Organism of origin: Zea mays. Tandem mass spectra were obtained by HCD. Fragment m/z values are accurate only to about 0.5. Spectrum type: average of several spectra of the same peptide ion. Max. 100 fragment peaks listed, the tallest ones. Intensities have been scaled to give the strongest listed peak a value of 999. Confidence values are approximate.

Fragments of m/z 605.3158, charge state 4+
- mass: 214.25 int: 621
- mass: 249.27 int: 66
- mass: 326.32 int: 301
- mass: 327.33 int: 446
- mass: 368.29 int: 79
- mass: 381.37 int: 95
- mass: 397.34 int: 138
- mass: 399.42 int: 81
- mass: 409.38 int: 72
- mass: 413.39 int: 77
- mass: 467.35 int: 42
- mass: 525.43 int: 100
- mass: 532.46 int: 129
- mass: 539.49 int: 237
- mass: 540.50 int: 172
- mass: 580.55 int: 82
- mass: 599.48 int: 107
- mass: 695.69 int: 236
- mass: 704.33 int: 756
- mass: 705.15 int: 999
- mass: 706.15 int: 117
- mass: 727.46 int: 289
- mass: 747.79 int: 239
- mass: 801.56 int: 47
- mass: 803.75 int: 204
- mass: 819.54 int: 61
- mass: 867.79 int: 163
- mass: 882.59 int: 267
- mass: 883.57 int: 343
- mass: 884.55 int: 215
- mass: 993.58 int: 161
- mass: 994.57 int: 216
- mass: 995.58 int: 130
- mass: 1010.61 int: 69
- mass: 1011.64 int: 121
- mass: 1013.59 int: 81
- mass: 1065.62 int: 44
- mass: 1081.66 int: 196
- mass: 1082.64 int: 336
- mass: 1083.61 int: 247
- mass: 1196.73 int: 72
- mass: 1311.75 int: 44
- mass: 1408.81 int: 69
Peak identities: 532.46 (y4); 413.39 (y7²⁺ +VHG); 882.59 (y8 +G); 1010.61 (y9 +Q); 1081.66 (y10 +A); 704.33 (y13²⁺ +PDI); 747.79 (y14²⁺ +S); 214.25 (b4²⁺); 1408.81 (b13); 705.15 (b13²⁺); 993.58 (y9-NH3); 409.38 (b4-H2O); 994.57 (b9-H2O); 1196.73 (a11); 995.58 (b9-H2O+i)
Proposed sequence: VLVN(deam)IEQQSPDIAQGVHGHFTK (0.40) / VLVNIEQ(deam)QSPDIAQGVHGHFTK (0.30) / VLVNIEQQ(deam)SPDIAQGVHGHFTK (0.15) / VLVNIEQQSPDIAQ(deam)GVHGHFTK (0.05)